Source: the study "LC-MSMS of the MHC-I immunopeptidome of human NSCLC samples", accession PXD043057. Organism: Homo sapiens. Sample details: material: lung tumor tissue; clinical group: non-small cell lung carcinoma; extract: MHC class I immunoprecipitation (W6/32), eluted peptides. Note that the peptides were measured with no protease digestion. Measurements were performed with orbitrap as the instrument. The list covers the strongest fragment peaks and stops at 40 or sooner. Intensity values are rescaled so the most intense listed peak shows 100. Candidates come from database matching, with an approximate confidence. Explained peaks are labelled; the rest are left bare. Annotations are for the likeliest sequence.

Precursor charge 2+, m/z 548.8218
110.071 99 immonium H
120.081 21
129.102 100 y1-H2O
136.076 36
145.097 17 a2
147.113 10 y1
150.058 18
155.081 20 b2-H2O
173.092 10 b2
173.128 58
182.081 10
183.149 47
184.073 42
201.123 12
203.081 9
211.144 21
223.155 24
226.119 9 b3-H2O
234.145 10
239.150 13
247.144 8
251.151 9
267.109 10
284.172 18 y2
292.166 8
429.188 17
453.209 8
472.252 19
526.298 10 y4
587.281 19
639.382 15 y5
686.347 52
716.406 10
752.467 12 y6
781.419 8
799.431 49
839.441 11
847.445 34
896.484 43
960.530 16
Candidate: ATATLIIEHK (0.99)
Modified residues: none
Monoisotopic mass: 1095.6288 Da
Precursor error: +0.2 ppm
Matched intensity: 33%
Bond coverage: 6 of 9
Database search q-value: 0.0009
Organism: Homo sapiens
Measured neutral mass: 1095.629 Da
Stretches of unproven order: A1-T2, A3-T4, I7-E8